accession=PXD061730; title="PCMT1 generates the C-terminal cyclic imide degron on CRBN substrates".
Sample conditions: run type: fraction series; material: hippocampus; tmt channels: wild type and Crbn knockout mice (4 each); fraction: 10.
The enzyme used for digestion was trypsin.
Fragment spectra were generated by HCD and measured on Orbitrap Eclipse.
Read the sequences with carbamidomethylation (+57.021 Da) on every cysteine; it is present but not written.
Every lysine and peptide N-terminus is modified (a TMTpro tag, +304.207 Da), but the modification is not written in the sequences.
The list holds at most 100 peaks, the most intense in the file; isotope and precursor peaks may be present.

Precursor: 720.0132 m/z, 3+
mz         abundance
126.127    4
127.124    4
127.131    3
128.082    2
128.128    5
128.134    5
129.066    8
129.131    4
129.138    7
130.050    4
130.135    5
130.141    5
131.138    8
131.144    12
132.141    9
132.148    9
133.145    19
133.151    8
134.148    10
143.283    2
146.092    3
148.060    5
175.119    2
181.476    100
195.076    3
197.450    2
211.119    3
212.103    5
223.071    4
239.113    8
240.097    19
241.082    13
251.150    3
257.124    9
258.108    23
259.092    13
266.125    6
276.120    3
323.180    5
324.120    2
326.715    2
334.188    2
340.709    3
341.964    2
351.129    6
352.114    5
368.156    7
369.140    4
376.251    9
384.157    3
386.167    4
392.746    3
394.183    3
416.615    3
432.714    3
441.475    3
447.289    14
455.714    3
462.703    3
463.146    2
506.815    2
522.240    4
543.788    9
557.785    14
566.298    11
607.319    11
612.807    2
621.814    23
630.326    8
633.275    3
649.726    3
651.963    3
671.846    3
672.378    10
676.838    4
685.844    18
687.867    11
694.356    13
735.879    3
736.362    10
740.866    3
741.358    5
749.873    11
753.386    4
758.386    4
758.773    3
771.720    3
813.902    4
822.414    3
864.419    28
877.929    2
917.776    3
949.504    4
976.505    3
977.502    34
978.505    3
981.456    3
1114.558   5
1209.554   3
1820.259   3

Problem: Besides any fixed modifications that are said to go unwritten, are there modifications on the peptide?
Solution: No modifications to list.

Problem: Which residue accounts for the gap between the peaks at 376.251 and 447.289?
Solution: They sit 71.038 apart, and that matches alanine (A) (residue mass 71.037).

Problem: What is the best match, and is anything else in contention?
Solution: AACEQLHQQQQQQQE
Assignment confidence: confident

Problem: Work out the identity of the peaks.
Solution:
977.502: b6
864.419: b5
258.108: y2-H2O
621.814: b8^2
133.145: tag reporter
685.844: b9^2
447.289: b2
557.785: b7^2
259.092: y2-NH3
131.144: tag reporter
749.873: b10^2
607.319: b3
134.148: tag reporter
736.362: b4
376.251: b1
132.141: tag reporter
132.148: tag reporter
131.138: tag reporter
133.151: tag reporter
129.138: tag reporter
1114.558: b7
130.141: tag reporter
148.060: y1
128.128: tag reporter
128.134: tag reporter
741.358: b10-NH3^2
130.135: tag reporter
127.124: tag reporter
130.050: y1-H2O
129.131: tag reporter
386.167: y3-H2O
813.902: b11^2
676.838: b9-H2O^2
522.240: int. HQQQ
126.127: tag reporter
949.504: a6
740.866: b10-H2O^2
394.183: int. HQQ
127.131: tag reporter
276.120: y2
978.505: b6+i
877.929: b12^2
612.807: b8-H2O^2

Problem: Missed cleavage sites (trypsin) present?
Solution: None were missed.

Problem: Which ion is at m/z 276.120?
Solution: m/z: 276.120 | Ion: y2 | Description: the last 2 residues (QE), charge 1+